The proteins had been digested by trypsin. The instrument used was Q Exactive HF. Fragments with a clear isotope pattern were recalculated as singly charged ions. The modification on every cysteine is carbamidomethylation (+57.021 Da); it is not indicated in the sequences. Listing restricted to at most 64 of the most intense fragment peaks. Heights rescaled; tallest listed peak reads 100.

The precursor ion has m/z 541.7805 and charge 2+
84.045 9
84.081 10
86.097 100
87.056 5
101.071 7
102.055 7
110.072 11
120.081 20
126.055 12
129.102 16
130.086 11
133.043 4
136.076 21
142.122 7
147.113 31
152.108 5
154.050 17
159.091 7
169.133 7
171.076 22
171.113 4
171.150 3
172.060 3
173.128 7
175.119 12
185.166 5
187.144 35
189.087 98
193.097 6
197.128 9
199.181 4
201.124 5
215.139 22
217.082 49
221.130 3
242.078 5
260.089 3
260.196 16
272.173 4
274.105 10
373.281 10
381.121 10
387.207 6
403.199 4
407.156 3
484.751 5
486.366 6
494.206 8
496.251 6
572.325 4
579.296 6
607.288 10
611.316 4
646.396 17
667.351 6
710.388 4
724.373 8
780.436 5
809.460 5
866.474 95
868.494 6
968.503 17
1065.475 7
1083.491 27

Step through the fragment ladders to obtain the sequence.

From precursor m/z 541.7805 and charge 2+, the neutral mass comes to 1081.546 Da.

y ions read from the C-terminal end; the starting point is water plus a proton (19.018):
y1 147.113: +128.095 = K
y2 260.196: +113.083 = L/I
y3 373.281: +113.085 = L/I
y4 486.366: +113.085 = L/I
y5 646.396: +160.030 = C(+57.02)
y6 809.460: +163.064 = Y
y7 866.474: +57.014 = G
Difference between MH+ and the last y ion: 216.08 = a gap that could be D + T, or E + S

b ladder (N-terminus first), start = proton (1.007):
b2 217.082: +216.075 = a gap that could be D + T, or E + S
b3 274.105: +57.023 = G

Reading, N- to C-terminus: <gap 216.075>GYCLLLK (unresolved stretches are given as masses). Each L may be isoleucine.

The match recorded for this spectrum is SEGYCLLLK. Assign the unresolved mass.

SE weighs 216.075, for the gap of 216.075.
Whole peptide: calculated 1081.548 Da, measured 1081.546.

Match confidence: 0.99
Peaks accounted for: 147.113 y1, 260.196 y2, 373.281 y3, 486.366 y4, 646.396 y5, 809.460 y6, 866.474 y7, 217.082 b2, 274.105 b3, 129.102 y1-18, 130.086 y1-17, 189.087 a2, 381.121 int(GYC), 387.207 int(CLL), 494.206 int(GYCL), 84.045 imm. E-18, 84.081 imm. K-17, 86.097 imm. L/I, 102.055 imm. E, 133.043 imm. C(cam), 136.076 imm. Y